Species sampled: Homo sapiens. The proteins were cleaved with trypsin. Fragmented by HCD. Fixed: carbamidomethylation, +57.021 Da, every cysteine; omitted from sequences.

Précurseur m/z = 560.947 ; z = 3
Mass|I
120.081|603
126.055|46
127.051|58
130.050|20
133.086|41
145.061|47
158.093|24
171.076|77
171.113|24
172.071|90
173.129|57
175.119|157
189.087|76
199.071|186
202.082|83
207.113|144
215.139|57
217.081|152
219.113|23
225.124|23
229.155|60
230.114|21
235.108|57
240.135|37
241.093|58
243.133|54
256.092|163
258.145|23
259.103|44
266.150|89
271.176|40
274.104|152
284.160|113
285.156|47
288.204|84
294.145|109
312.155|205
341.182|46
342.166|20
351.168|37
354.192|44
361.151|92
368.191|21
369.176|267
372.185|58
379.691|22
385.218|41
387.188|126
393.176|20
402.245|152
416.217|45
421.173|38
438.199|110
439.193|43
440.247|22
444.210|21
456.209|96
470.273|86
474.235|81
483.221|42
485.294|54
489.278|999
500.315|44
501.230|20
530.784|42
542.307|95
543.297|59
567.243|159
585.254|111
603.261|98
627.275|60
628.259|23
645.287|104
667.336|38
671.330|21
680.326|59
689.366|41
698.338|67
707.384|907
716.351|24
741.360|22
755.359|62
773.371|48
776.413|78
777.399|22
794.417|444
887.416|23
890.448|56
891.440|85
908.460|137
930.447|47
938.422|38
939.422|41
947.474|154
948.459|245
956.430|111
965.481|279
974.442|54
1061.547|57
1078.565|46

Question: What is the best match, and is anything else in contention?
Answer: ESIGSELGNSFASNIR, probability 0.99

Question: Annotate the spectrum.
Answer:
  489.278 y4
  707.384 y6
  120.081 Imm-F
  794.417 y7
  965.481 y9
  369.176 b4-H2O
  948.459 y9-NH3
  312.155 b3-H2O
  199.071 b2-H2O
  256.092 int GSE-H2O
  175.119 y1
  947.474 y9-H2O
  217.081 b2
  274.104 int GSE
  402.245 y3
  207.113 int SF-CO
  908.460 y8
  387.188 b4
  585.254 b6-H2O
  956.430 b10-H2O
  603.261 b6
  456.209 b5-H2O
  542.307 y5-H2O
  172.071 int GN
  891.440 y8-NH3
  288.204 y2
  202.082 int NS
  474.235 y9-H2O²⁺
  776.413 y7-H2O
  189.087 a2
  698.338 b7-H2O
  755.359 b8-H2O
  127.051 int GS-H2O
  241.093 int GNS-H2O
  215.139 int EL-CO
  1061.547 y10-NH3
  235.108 int SF
  890.448 y8-H2O
  243.133 int EL
  974.442 b10
  773.371 b8
  285.156 int LGN
  145.061 int GS
  1078.565 y10
  259.103 int GNS
  354.192 y6²⁺
  530.784 y10-H2O²⁺
  385.218 y3-NH3
  689.366 y6-H2O
  271.176 y2-NH3
  240.135 int SIG-H2O
  171.113 int IG
  158.093 y1-NH3
  716.351 b7
  219.113 int FA
  258.145 int SIG
  887.416 b9
  225.124 int EL-H2O
  393.176 int SFAS